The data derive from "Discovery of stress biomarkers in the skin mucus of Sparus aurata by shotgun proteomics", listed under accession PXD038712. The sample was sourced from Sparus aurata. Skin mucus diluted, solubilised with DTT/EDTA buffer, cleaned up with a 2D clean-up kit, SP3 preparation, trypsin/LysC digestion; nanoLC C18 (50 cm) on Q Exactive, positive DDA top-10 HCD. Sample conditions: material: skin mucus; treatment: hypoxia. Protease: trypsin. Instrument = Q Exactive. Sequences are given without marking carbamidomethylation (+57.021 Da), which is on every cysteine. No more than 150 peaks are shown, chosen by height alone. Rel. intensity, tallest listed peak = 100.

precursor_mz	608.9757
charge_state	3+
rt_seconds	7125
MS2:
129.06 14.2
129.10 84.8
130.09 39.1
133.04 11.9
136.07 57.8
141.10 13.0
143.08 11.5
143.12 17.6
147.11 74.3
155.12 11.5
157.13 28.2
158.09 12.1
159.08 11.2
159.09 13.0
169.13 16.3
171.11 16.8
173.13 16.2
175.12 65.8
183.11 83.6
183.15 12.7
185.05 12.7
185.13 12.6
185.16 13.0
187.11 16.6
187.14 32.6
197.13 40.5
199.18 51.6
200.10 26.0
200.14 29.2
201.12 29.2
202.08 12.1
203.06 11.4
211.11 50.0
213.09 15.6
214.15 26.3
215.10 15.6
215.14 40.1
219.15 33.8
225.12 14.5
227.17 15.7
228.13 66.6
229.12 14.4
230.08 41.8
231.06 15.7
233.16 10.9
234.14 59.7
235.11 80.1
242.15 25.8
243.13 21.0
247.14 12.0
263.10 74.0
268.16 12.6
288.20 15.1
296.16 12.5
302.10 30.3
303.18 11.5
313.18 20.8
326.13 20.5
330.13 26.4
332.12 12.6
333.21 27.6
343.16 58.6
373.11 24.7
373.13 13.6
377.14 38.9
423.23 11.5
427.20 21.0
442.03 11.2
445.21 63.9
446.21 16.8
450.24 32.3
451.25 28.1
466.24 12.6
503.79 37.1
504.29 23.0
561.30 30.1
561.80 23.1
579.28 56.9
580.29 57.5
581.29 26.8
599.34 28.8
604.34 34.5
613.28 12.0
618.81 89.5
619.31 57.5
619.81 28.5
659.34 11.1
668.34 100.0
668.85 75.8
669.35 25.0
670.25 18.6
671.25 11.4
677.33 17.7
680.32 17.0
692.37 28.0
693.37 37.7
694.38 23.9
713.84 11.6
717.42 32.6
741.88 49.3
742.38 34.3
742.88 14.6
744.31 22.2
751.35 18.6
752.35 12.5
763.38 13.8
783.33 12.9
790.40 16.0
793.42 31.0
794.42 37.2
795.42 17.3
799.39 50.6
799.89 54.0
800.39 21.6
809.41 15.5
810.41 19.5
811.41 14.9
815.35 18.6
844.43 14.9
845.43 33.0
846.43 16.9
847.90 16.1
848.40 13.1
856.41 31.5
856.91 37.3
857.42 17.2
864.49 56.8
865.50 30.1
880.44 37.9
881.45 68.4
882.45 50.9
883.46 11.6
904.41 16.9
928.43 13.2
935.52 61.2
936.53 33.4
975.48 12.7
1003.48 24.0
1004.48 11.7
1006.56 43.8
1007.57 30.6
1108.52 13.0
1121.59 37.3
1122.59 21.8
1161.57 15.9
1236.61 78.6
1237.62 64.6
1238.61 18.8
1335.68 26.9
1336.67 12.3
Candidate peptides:
  LNDFVDDAAFIRDVSK [0.99]
Chemical formula: C81H125N21O27
Theoretical neutral mass: 1823.9054 Da
Share of listed intensity explained: 46%
Cleavages seen: 14 of 15
Source protein: Alpha-1,4 glucan phosphorylase (PYGL, A0A671WE08)
Protein's organism: Sparus aurata
Neutral mass: 1823.905 Da
Order not fixed by the main ion series: R12-D13
Peaks accounted for:
129.10: y1-18
130.09: y1-17
147.11: y1
200.14: a2
211.11: b2-17
228.13: b2
234.14: y2
302.10: internal DDA
326.13: b3-17
330.13: internal VDD
333.21: y3
343.16: b3
373.13: internal DDAA
377.14: internal NDF
503.79: y9^2
504.29: y9^2 isotope
561.30: y10^2
561.80: y10^2 isotope
604.34: y5
618.81: y11^2
619.31: y11^2 isotope
619.81: y11^2 2nd isotope
659.34: y12-18^2
668.34: y12^2
668.85: y12^2 isotope
669.35: y12^2 2nd isotope
717.42: y6
741.88: y13^2
742.38: y13^2 isotope
742.88: y13^2 2nd isotope
799.39: y14^2
799.89: y14^2 isotope
800.39: y14^2 2nd isotope
847.90: y15-17^2
848.40: y15-17^2 isotope
856.41: y15^2
856.91: y15^2 isotope
857.42: y15^2 2nd isotope
864.49: y7
865.50: y7 isotope
935.52: y8
936.53: y8 isotope
1006.56: y9
1007.57: y9 isotope
1121.59: y10
1122.59: y10 isotope
1236.61: y11
1237.62: y11 isotope
1335.68: y12